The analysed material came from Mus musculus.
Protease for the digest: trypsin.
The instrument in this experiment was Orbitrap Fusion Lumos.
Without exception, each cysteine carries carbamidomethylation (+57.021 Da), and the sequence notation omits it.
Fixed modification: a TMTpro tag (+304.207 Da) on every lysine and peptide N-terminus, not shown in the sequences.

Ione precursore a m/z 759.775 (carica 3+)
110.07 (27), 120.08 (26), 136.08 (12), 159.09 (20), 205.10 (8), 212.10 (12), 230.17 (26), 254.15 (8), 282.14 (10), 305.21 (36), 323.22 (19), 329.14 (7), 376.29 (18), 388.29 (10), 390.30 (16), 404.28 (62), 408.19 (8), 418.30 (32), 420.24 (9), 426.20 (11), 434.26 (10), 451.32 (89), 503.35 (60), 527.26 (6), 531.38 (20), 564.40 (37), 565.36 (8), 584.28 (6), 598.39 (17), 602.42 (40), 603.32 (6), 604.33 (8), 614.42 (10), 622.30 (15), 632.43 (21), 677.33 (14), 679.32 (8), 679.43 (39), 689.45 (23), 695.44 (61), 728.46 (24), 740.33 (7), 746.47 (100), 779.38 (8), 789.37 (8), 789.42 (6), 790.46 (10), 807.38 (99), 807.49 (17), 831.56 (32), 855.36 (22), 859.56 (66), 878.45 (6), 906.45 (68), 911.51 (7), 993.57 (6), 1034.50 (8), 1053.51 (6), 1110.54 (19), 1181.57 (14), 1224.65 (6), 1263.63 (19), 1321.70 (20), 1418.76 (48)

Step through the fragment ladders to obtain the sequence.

At charge 3+, a precursor m/z of 759.775 gives a neutral mass of 2276.303 Da.

y ladder, starting at 19.018 for water plus a proton, read from the C-terminus:
y1 451.32: +432.30 = K(+304.21)
y2 564.40: +113.08 = L/I
y3 679.43: +115.03 = D
y4 807.49: +128.06 = Q
y5 993.57: +186.08 = W
y 1224.65: +231.08 = tentatively A + C(+57.02), order unknown
y 1321.70: +97.05 = P
y 1418.76: +97.06 = P
MH+ minus the last y ion: 858.55 = a gap that this step does not resolve

b ladder from the N-terminus, baseline proton = 1.007:
b1 404.28: +403.27 = V with the terminal +304.21
b2 503.35: +99.07 = V
b3 602.42: +99.07 = V
b4 689.45: +87.03 = S
b5 746.47: +57.02 = G
b6 859.56: +113.09 = L/I

Putting the steps together: VVVSGLPP(231.08 Da)WQDLK. This is not a full sequence. L stands for leucine or isoleucine, which have the same mass.

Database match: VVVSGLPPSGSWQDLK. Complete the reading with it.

- SGS: calculated 231.086, observed 231.08
Whole peptide: calculated 2276.303 Da, measured 2276.303.

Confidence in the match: very high
Peak identities: 159.09 is imm(W), 282.14 is internal-PPS, 305.21 is whole tag, 329.14 is internal-PSGS, 376.29 is a1, 404.28 is b1, 426.20 is internal-PPSGS, 451.32 is y1, 503.35 is b2, 564.40 is y2, 602.42 is b3, 679.43 is y3, 689.45 is b4, 728.46 is b5-H2O, 746.47 is b5, 790.46 is y4-NH3, 807.49 is y4, 831.56 is a6, 859.56 is b6, 993.57 is y5, 1224.65 is y8, 1321.70 is y9, 1418.76 is y10
Likely interfering peptide: DSDGQVFGALASEPFK, 3+, precursor 759.41. Ions: 598.39 is y2, 622.30 is b3, 679.32 is b4, 695.44 is y3, 807.38 is b5, 906.45 is b6, 911.51 is y5, 1053.51 is b7, 1110.54 is b8, 1181.57 is b9